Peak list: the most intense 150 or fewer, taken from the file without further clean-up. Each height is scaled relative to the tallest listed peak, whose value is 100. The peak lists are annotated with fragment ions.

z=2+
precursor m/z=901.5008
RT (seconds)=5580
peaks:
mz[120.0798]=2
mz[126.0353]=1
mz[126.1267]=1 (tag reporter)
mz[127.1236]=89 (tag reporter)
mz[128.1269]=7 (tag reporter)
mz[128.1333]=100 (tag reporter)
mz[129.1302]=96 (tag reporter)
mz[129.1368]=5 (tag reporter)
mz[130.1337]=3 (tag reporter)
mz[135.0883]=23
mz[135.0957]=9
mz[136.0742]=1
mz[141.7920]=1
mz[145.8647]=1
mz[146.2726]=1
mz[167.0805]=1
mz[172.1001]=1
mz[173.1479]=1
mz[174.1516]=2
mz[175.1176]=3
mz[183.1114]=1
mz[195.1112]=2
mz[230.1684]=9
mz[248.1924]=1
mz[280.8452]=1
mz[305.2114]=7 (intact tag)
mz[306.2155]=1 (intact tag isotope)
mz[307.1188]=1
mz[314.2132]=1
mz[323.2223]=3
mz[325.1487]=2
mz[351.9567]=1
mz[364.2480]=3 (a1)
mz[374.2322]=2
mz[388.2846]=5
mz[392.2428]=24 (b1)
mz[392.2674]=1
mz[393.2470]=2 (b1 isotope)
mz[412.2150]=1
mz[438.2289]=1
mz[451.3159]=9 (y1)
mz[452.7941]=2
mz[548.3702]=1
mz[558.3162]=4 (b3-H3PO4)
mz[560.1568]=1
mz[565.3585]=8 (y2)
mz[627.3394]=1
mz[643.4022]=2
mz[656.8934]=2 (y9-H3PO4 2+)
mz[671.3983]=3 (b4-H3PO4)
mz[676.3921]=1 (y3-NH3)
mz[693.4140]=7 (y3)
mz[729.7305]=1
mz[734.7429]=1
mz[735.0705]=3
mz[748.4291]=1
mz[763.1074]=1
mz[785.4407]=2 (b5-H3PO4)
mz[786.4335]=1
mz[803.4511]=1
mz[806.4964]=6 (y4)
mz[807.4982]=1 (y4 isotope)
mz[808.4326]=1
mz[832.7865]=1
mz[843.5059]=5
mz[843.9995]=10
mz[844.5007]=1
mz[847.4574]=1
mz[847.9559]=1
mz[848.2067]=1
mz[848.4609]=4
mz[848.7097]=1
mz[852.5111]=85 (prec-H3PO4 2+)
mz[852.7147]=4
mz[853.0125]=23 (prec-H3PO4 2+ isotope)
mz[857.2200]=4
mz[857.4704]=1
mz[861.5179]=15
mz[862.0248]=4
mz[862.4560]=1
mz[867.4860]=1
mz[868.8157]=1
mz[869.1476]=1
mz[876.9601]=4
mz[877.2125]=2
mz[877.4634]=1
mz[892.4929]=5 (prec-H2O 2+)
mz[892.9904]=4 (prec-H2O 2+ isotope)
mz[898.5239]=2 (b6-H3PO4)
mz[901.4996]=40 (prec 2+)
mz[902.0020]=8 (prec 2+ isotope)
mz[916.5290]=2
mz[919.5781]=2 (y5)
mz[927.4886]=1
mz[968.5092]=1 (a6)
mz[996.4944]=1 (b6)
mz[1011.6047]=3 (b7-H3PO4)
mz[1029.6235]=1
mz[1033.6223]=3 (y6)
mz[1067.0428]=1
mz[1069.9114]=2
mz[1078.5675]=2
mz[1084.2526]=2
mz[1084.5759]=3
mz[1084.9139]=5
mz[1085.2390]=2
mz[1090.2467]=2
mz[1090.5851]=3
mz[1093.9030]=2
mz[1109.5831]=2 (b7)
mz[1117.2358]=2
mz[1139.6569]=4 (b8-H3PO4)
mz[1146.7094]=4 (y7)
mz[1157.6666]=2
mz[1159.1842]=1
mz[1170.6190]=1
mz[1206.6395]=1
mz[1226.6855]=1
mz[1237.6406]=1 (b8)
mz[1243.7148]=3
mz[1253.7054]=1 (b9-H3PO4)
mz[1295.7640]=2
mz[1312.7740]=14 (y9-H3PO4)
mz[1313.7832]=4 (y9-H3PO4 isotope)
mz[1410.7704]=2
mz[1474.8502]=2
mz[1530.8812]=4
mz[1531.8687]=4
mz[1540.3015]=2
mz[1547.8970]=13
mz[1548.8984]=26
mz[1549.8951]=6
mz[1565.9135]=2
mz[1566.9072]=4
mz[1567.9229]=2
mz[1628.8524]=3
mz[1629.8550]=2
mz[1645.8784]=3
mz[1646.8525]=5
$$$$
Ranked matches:
1. [TMTpro]-SPS[Phospho]LNLLQNK[TMTpro], probability 0.99
Chemical formula: C64[13C]14H135N16[15N]4O25P
Calculated mass: 1800.9996 Da
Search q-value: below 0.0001
Source protein: Receptor-interacting serine/threonine-protein kinase 2 (RIPK2, O43353)
Neutral mass: 1800.987 Da

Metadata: Species listed for the study: Homo sapiens and Bos taurus. Experimental condition: strain: Expi293; material: cell line tryptic peptides; treatment: pooled quench conditions; extract: phosphopeptide enriched (Zr IMAC); pooled channels: Tris, hydroxylamine, methylamine quench. Proteins were cut into peptides with trypsin. Mass spectrometer Orbitrap Ascend, fragmentation HCD.